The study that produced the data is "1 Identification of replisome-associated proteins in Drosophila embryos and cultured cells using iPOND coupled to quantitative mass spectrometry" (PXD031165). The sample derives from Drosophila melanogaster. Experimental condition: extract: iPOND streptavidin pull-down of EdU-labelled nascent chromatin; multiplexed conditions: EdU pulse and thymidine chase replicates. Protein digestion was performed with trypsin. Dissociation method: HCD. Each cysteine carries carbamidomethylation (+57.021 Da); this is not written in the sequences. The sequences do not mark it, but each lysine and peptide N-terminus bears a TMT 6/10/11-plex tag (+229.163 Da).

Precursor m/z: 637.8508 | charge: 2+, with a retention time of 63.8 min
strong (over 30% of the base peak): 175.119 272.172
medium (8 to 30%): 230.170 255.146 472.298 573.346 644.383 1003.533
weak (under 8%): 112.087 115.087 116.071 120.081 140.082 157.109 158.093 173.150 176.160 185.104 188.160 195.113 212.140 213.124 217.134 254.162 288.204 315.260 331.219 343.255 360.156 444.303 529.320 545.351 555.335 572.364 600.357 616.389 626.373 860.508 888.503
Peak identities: 175.119 -> y1 | 272.172 -> y2 | 343.255 -> b1 | 472.298 -> b2 | 573.346 -> b3 | 644.383 -> b4 | 888.503 -> b6 | 1003.533 -> b7 | 157.109 -> y1-H2O | 158.093 -> y1-NH3 | 254.162 -> y2-H2O | 255.146 -> y2-NH3 | 555.335 -> b3-H2O | 626.373 -> b4-H2O | 315.260 -> a1 | 444.303 -> a2 | 545.351 -> a3 | 616.389 -> a4 | 860.508 -> a6 | 360.156 -> internal PFD | 112.087 -> immonium R-NH3 | 120.081 -> immonium F | 230.170 -> tag ion
Proposed sequence: LETAPFDPR
Posterior probability: 0.99
Elemental formula: C55[13C]4H92N13[15N]O17; Calculated monoisotopic mass: 1273.6869 Da; Precursor mass error: +0.1 ppm; Intensity explained: 90%; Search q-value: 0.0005; Residues whose order the peaks leave open: P5-F6